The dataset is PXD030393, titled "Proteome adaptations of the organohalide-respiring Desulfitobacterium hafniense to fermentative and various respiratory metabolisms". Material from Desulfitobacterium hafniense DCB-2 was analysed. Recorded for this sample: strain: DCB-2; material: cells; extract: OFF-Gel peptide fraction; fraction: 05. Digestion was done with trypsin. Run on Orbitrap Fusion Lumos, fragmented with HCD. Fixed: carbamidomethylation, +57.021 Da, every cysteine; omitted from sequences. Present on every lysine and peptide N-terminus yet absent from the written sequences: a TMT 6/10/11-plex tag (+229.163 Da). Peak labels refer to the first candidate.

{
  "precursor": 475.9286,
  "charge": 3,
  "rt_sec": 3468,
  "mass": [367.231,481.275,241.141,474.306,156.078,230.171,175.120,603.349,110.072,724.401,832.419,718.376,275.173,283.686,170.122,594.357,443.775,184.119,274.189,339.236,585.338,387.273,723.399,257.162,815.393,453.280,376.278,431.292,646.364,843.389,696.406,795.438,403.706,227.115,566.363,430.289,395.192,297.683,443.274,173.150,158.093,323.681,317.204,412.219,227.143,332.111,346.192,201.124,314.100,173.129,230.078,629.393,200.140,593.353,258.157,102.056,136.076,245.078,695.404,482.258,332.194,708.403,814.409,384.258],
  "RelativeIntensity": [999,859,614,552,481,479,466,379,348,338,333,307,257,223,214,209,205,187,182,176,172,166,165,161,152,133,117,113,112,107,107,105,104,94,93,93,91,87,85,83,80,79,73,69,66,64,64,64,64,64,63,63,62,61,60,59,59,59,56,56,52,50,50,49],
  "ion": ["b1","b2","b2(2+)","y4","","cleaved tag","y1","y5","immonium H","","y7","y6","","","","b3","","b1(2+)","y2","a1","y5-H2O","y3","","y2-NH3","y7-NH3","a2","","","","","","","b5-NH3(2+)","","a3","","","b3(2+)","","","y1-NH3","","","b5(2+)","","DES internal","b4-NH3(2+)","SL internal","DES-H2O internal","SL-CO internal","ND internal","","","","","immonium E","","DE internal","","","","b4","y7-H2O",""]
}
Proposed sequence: HNLNDESLVR
Assignment confidence: 0.99
PTMs: only the fixed ones; Chemical formula: C57[13C]4H101N18[15N]O20; Theoretical neutral mass: 1424.7575 Da; Explained intensity: 68%; Bond coverage: 9 of 9; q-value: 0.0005; Protein: Urocanate reductase (Dhaf_4309, B8FUP4); Location: 118-127; Species: Desulfitobacterium hafniense; Measured neutral mass: 1424.764 Da; Residues the ladder does not order: none